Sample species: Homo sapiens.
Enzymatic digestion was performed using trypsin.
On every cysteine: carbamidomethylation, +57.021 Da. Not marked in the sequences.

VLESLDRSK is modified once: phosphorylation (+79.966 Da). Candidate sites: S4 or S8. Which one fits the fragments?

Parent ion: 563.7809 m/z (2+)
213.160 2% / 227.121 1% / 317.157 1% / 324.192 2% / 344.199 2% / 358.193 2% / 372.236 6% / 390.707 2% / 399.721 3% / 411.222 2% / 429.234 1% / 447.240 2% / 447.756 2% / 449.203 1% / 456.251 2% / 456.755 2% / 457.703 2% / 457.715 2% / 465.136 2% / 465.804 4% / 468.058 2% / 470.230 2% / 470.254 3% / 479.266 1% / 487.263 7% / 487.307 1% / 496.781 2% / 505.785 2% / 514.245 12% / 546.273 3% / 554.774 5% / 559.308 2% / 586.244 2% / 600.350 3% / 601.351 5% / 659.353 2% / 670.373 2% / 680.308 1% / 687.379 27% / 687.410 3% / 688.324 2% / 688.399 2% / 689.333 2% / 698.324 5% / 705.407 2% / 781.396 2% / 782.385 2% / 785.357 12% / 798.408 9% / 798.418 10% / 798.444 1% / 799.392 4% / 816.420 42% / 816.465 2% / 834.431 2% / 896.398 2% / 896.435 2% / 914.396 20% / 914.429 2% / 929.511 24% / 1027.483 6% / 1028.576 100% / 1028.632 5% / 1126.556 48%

On the basis of b4+ at 429.234 and y5+ at 698.324, the site that fits is S8, not S4. The position is S8, as in VLESLDRS(ph)K.

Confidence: 99%
Fragment assignments:
213.160 b2+
324.192 b3-H2O+
372.236 y3-H3PO4+
411.222 b4-H2O+
429.234 b4+
457.703 y7++
487.263 y4-H3PO4+
514.245 y8++
554.774 p-H2O++
600.350 y5-H3PO4+
680.308 y5-H2O+
687.379 y6-H3PO4+
698.324 y5+
785.357 y6+
816.420 y7-H3PO4+
914.396 y7+
929.511 y8-H3PO4+
1027.483 y8+
1126.556 p+